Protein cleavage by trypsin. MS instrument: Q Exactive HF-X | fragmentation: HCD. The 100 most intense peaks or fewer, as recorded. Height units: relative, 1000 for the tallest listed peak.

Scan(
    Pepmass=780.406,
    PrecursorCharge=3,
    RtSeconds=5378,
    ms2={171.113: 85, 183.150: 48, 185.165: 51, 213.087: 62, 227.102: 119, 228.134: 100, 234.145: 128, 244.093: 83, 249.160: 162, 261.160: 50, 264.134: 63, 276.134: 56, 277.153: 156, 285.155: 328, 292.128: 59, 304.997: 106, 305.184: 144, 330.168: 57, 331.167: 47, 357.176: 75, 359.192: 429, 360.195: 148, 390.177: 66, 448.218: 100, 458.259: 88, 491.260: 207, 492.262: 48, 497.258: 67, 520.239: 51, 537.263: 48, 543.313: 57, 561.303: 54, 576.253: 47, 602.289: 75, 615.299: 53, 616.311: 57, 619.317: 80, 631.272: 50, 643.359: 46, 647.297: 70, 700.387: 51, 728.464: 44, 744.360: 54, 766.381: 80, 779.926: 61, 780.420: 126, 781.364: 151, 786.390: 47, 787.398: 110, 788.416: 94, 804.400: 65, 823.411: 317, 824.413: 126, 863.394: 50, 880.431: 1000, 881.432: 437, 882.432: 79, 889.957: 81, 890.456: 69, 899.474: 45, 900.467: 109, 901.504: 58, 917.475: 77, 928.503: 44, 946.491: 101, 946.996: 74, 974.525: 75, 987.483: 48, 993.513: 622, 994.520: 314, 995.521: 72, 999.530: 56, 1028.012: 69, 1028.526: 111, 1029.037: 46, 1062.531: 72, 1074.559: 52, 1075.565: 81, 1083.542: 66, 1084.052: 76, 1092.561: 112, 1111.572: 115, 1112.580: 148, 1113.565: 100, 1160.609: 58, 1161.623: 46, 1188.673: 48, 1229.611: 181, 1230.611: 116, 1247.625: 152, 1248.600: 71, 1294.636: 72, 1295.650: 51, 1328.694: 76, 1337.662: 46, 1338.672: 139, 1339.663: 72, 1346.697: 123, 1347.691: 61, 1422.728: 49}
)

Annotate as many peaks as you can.
234.145 is y2; 305.184 is y3; 491.260 is y4; 619.317 is y5; 766.381 is y6; 823.411 is y7; 880.431 is y8; 993.513 is y9; 497.258 is y9^2; 1092.561 is y10; 1294.636 is y12; 1422.728 is y13; 889.957 is y16^2; 946.491 is y17^2; 1028.012 is y18^2; 285.155 is b3; 448.218 is b4; 561.303 is b5; 804.400 is b7; 917.475 is b8; 1160.609 is b10; 1247.625 is b11; 1346.697 is b12; 787.398 is b15^2; 602.289 is y5-NH3; 863.394 is y8-NH3; 1074.559 is y10-H2O; 1075.565 is y10-NH3; 1083.542 is y19-NH3^2; 786.390 is b7-H2O; 899.474 is b8-H2O; 1028.526 is b9-NH3; 1229.611 is b11-H2O; 615.299 is b11-H2O^2; 1328.694 is b12-H2O; 171.113 is internal IG; 228.134 is internal VQ; 244.093 is internal NE; 249.160 is internal YL-CO; 264.134 is internal QY-CO; 276.134 is internal FQ; 277.153 is internal YL; 292.128 is internal QY; 357.176 is internal LNE; 390.177 is internal GGFQ; 520.239 is internal YLNE; 492.262 is y4 13C; 824.413 is y7 13C; 881.432 is y8 13C; 882.432 is y8 13C2; 890.456 is y16^2 13C; 946.996 is y17^2 13C; 994.520 is y9 13C; 995.521 is y9 13C2; 1084.052 is y19-NH3^2 13C; 1230.611 is b11-H2O 13C; 1295.650 is y12 13C; 1347.691 is b12 13C

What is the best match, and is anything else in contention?
GVQYLNEIKDSVIGGFQWASK [secure, 99%]

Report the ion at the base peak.
m/z 880.431 is labelled y8, which refers to the last 8 residues (GGFQWASK), charge 1+.